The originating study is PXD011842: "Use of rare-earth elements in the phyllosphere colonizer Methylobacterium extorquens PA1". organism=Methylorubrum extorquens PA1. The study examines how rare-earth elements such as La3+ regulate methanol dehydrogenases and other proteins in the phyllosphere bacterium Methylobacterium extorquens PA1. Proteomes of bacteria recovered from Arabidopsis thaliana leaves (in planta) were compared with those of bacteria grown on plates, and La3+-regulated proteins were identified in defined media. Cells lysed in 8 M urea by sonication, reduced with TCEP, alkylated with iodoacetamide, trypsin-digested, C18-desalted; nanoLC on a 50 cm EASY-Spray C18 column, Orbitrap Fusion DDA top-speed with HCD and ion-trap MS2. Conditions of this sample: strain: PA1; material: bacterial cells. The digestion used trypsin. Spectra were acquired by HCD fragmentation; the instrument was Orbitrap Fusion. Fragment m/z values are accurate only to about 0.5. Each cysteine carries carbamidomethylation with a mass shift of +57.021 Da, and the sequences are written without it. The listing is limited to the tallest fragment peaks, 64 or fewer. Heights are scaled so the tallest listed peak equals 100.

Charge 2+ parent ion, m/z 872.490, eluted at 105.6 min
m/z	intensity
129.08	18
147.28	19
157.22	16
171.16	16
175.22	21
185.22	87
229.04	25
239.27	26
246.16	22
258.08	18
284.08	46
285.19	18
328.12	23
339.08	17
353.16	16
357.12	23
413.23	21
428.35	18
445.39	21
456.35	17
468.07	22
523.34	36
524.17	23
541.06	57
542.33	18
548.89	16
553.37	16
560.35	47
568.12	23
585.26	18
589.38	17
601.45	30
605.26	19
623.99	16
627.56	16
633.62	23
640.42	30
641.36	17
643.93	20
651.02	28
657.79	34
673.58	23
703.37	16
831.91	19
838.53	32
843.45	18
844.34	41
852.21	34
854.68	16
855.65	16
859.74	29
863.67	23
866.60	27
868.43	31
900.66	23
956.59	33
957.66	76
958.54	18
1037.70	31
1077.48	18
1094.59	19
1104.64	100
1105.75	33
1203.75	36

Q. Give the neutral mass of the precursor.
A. 1742.965 Da; that is (m/z − 1.00728) times 2.

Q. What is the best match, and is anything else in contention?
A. LAVEQVFGNLIDNALK
Assignment confidence: secure
Alternative assignments: none

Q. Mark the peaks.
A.
129.08 → y_1-H2O+
147.28 → y_1+
157.22 → a_2+
185.22 → b_2+
284.08 → b_3+
413.23 → b_4+
428.35 → y_4-NH3+
445.39 → y_4+
523.34 → b_5-H2O+
541.06 → b_5+
542.33 → y_5-H2O+
560.35 → y_5+
640.42 → b_6+
673.58 → y_6+
844.34 → b_8+
863.67 → p-H2O++
900.66 → y_8+
957.66 → y_9+
1104.64 → y_10+
1105.75 → y_10+ isotope
1203.75 → y_11+

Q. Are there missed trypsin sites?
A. No missed sites.